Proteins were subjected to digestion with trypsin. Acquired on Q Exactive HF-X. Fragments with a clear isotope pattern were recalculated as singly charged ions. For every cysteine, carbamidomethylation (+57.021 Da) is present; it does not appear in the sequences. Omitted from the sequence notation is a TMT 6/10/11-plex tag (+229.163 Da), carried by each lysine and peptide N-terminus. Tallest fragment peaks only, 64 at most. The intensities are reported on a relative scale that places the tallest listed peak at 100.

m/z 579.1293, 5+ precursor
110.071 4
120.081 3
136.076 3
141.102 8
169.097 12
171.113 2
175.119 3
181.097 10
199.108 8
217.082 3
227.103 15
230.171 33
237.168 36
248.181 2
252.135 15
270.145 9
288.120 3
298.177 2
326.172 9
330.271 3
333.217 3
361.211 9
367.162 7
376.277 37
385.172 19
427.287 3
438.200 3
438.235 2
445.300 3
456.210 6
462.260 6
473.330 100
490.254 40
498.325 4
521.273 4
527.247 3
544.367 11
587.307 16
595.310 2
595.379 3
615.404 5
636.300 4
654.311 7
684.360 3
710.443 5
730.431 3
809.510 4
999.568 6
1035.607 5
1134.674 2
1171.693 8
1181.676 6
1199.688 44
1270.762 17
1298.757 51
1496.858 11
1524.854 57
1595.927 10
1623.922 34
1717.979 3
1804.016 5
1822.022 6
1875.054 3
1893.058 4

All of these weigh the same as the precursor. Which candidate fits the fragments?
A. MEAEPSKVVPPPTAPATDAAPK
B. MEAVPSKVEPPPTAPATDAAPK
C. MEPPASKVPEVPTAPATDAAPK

C, peptide MEPPASKVPEVPTAPATDAAPK. For the b and y ions, the match counts are 12 for A, 12 for B and 17 for C.

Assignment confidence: 99%
Labelled peaks: 376.277 y(1) | 473.330 y(2) | 237.168 y(2)(2+) | 544.367 y(3) | 615.404 y(4) | 730.431 y(5) | 999.568 y(8) | 361.211 b(1) | 490.254 b(2) | 587.307 b(3) | 684.360 b(4) | 1199.688 b(7) | 1298.757 b(8) | 1524.854 b(10) | 1623.922 b(11) | 1822.022 b(13) | 1893.058 b(14) | 1181.676 b(7)-H2O | 1804.016 b(13)-H2O | 1875.054 b(14)-H2O | 333.217 a(1) | 462.260 a(2) | 1171.693 a(7) | 1270.762 a(8) | 1496.858 a(10) | 1595.927 a(11) | 141.102 int. PA-CO | 169.097 int. PA | 171.113 int. PT-CO | 181.097 int. PT-H2O | 199.108 int. PT | 217.082 int. TD | 227.103 int. EP | 252.135 int. PTA-H2O | 270.145 int. PTA | 288.120 int. ATD | 298.177 int. VPT | 326.172 int. VPE | 385.172 int. PATD | 427.287 int. SK-H2O | 438.235 int. PTAPA | 445.300 int. SK | 456.210 int. PATDA | 527.247 int. PATDAA | 595.310 int. PEVPTA | 710.443 int. PPASK | 809.510 int. PPASKV | 230.171 whole tag